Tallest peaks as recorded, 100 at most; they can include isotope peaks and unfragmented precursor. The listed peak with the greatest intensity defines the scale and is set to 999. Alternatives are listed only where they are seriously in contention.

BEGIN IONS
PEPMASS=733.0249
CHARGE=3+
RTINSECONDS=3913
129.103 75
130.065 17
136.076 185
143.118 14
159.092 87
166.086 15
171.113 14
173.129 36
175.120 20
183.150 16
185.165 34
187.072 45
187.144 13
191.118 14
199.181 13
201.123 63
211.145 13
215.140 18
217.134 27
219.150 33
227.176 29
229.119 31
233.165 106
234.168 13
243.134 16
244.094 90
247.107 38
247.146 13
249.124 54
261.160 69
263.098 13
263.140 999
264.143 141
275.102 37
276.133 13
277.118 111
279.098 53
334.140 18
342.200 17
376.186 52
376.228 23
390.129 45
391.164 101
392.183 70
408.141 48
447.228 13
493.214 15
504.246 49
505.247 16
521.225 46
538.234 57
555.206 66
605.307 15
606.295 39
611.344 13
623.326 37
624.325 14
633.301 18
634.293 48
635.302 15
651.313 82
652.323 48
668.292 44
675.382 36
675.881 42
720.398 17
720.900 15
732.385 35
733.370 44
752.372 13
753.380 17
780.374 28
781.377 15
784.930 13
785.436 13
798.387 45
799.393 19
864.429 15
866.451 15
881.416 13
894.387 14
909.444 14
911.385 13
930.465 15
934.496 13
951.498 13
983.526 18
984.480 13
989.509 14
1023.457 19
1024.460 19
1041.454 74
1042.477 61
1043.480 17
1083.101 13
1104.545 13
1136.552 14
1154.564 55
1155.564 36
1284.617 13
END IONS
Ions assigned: 136.08: Y immonium, 143.12: int. GL-CO, 166.09: y1+, 171.11: int. GL, 183.15: int. LP-CO, 187.07: int. GE, 199.18: int. LL-CO, 201.12: int. DL-CO, 211.15: int. LP, 227.18: int. LL, 229.12: int. DL, 233.17: a2+, 234.17: a2+ isotope, 244.09: int. DQ, 249.12: int. FE-CO, 261.16: b2+, 263.14: y2+, 264.14: y2+ isotope, 276.13: int. QF, 277.12: int. FE, 279.10: int. YD, 334.14: int. FGE, 342.20: int. DLL, 376.19: b3+, 376.23: y3+, 390.13: int. EYD-H2O, 391.16: int. FDQ, 392.18: int. YDL, 408.14: int. EYD, 447.23: int. EGLF, 504.25: b4+, 505.25: b4+ isotope, 521.23: int. EYDL, 538.23: int. FDQF, 555.21: int. FEYD, 633.30: b5-H2O+, 634.29: b5-NH3+, 651.31: b5+, 780.37: b6-H2O+, 781.38: b6-H2O+ isotope, 798.39: b6+, 799.39: b6+ isotope, 1023.46: b9-H2O+, 1024.46: b9-H2O+ isotope, 1136.55: b10-H2O+, 1154.56: b10+, 1155.56: b10+ isotope
Rank 1: LFDQFFGEGLFEYDLLPF
Confidence: confident
PTMs: none | Formula: C110H145N19O29 | Calculated monoisotopic mass: 2196.0456 Da | Mass error: +3.3 ppm | Backbone bonds with an ion: 9 of 17 | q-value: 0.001 | Protein: Alpha-crystallin A chain (CRYAA, P02489) | Position in protein: 22-39 | Residues whose order the peaks leave open: L1-F2, G7-L10, F11-L15

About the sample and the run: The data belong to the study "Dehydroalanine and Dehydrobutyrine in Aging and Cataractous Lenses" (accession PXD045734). The analysed material came from Homo sapiens. Sample conditions: material: lens fiber cells; extract: urea-soluble fraction. Digestion of the proteins employed trypsin. Acquired on Q Exactive with HCD.